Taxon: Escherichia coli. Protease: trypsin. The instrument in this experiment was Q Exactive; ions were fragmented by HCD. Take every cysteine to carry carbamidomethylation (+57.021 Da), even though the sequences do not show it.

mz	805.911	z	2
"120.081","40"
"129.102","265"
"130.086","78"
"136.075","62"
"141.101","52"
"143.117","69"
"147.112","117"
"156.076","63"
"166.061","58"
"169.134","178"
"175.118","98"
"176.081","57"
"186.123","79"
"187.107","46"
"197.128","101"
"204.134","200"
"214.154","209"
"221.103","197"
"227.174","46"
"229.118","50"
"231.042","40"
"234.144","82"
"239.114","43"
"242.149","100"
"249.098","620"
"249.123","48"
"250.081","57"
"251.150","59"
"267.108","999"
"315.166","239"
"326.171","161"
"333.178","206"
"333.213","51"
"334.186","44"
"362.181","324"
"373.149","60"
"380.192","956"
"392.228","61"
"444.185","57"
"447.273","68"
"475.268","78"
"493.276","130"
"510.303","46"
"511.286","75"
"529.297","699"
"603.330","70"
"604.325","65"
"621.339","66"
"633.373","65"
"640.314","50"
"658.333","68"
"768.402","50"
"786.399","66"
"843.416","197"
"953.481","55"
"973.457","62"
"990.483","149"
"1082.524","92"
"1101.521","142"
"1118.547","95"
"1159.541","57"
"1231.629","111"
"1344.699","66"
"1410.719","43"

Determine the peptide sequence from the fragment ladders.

The precursor at m/z 805.911, charge 2+, has a neutral mass of 1609.807 Da.

y ladder (C-terminus first), start = water + proton (19.018):
y1 147.112: +128.094 = K
y2 204.134: +57.022 = G
y3 333.178: +129.044 = E
y5 529.297: +196.119 = possibly P + V (order not shown)
y6 658.333: +129.036 = E
y? 786.399: +128.066 = possibly Q, or A + G (order not shown)
y? 843.416: +57.017 = G
y? 990.483: +147.067 = F
y? 1118.547: +128.064 = Q
y? 1231.629: +113.082 = L/I
End of the y ladder to MH+: 379.19 = an unassigned stretch

b ladder as read from the N-terminus, with a proton (1.007) as the base:
b2 267.108: +266.101 = possibly E + H (order not shown)
b3 380.192: +113.084 = L/I
b4 493.276: +113.084 = L/I
b5 621.339: +128.063 = Q
b6 768.402: +147.063 = F
b? 953.481: +185.079 = possibly A + N, or G + Q (order not shown)
b? 1082.524: +129.043 = E

Result: [gap 266.101]LLQFG[gap 128.066]E[gap 196.119]EGK, incomplete where a mass is shown. Read L as L or I.

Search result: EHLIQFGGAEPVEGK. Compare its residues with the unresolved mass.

EH accounts for the 266.101 gap (calc. 266.102).
GA accounts for the 128.066 gap (calc. 128.059).
PV accounts for the 196.119 gap (calc. 196.121).
Its calculated mass is 1609.810 Da, and the precursor gives 1609.807.

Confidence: near certain, 99%
Marked peaks: 147.112 (y1); 204.134 (y2); 333.178 (y3); 529.297 (y5); 658.333 (y6); 786.399 (y8); 843.416 (y9); 990.483 (y10); 1118.547 (y11); 1231.629 (y12); 267.108 (b2); 380.192 (b3); 493.276 (b4); 621.339 (b5); 768.402 (b6); 953.481 (b9); 1082.524 (b10); 129.102 (y1-H2O); 130.086 (y1-NH3); 186.123 (y2-H2O); 187.107 (y2-NH3); 315.166 (y3-H2O); 511.286 (y5-H2O); 973.457 (y10-NH3); 1101.521 (y11-NH3); 249.098 (b2-H2O); 362.181 (b3-H2O); 475.268 (b4-H2O); 239.114 (a2); 169.134 (int. PV-CO); 197.128 (int. PV); 214.154 (int. IQ-CO); 227.174 (int. LI); 229.118 (int. VE); 242.149 (int. IQ); 251.150 (int. HL); 326.171 (int. EPV); 120.081 (immonium F)